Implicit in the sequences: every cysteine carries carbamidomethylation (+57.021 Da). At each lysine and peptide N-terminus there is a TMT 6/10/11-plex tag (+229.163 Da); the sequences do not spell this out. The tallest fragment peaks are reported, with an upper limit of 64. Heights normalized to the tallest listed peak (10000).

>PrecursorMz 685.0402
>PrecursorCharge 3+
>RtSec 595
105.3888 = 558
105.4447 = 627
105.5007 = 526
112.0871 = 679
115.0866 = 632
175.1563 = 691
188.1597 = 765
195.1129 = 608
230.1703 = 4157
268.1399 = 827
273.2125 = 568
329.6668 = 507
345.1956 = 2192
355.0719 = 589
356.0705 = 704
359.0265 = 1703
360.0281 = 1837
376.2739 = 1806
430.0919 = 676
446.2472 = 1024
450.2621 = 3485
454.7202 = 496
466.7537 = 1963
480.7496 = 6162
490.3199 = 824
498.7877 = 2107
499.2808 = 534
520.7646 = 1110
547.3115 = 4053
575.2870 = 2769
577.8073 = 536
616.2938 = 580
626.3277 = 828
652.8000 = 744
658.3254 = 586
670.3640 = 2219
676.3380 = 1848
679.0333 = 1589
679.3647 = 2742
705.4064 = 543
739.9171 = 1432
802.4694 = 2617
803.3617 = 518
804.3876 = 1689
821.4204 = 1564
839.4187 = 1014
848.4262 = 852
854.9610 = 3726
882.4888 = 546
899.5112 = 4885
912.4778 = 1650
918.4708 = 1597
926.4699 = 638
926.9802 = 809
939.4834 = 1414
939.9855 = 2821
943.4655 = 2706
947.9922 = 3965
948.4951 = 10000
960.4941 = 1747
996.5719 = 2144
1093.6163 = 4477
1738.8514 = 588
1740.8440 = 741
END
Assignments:
  376.27 y1
  490.32 y2
  705.41 y4
  802.47 y5
  899.51 y6
  450.26 y6(2+)
  996.57 y7
  498.79 y7(2+)
  1093.62 y8
  547.31 y8(2+)
  739.92 y11(2+)
  854.96 y13(2+)
  345.20 b1
  446.25 b2
  575.29 b3
  676.34 b4
  804.39 b5
  960.49 b6
  480.75 b6(2+)
  577.81 b8(2+)
  626.33 b9(2+)
  839.42 b13(2+)
  882.49 y6-NH3
  658.33 b4-H2O
  943.47 b6-NH3
  520.76 b7-NH3(2+)
  679.03 precursor-H2O(3+)
  679.36 precursor-NH3(3+)
  195.11 int PP
  112.09 imm. R-NH3
  230.17 intact tag
Sequence: DTETQRPPPPNTNK (99%)
Modifications: only the fixed ones; Bonds covered: 12 of 13; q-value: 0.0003; Protein: Ribosome quality control complex subunit NEMF (NEMF, A0A8V0Z307); Location: 841-854; Observed mass: 2052.099 Da

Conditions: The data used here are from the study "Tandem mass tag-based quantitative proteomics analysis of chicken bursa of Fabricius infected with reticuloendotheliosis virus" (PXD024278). Species sampled: Gallus gallus. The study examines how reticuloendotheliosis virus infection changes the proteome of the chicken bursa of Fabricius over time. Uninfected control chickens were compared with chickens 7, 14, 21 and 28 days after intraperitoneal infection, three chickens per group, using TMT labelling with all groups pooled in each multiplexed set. Experimental condition: strain: specific-pathogen-free chicken; material: bursa of Fabricius; fraction: 8. Digestion was done with trypsin. Instrument and fragmentation method: Q Exactive Plus, HCD.